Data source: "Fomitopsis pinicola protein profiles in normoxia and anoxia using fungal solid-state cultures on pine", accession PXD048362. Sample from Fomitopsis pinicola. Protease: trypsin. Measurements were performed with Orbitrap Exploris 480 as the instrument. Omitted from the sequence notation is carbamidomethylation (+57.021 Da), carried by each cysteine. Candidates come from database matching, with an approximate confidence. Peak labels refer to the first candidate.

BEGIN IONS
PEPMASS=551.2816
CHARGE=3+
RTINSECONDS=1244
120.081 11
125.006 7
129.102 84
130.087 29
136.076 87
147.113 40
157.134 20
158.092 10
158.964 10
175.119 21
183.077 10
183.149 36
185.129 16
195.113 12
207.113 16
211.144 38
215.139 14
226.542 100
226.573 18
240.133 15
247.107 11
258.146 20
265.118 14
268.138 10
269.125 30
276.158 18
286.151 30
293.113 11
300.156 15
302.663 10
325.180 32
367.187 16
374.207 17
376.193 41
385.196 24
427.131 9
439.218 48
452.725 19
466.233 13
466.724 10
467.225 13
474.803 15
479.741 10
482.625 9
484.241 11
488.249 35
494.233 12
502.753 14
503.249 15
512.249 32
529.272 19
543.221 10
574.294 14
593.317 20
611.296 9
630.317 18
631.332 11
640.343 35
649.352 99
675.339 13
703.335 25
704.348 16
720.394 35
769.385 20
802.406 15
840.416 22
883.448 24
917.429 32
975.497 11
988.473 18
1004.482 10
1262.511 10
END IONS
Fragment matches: 147.11 y1+ +K, 276.16 y2+ +E, 439.22 y3+ +Y, 649.35 y5+ +PI, 325.18 y5++, 720.39 y6+ +A, 883.45 y7+ +Y, 286.15 b2+ +ER, 512.25 b4+ +PE, 640.34 b5+ +K, 769.39 b6+ +E, 385.20 b6++, 466.72 b7++ +Y, 129.10 y1-H2O+, 130.09 y1-NH3+, 258.15 y2-H2O+, 675.34 y11-NH3++, 268.14 b2-H2O+, 269.13 b2-NH3+, 494.23 b4-H2O+, 376.19 b6-H2O++, 183.15 internal-PI-CO, 211.14 internal-PI, 265.12 internal-EY-CO, 293.11 internal-EY, 374.21 internal-PIY, 484.24 internal-PEKE, 503.25 internal-PIYE, 136.08 immonium Y
Best candidate: ERPEKEYAPIYEK (very high)
Modifications: none; Explained intensity: 56%; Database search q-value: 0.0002; Protein: NADP-dependent oxidoreductase domain-containing protein (FOMPIDRAFT_1021762, S8G2E3); Precursor neutral mass: 1650.823 Da; Stretches of unproven order: E1-R2, P3-E4, P9-I10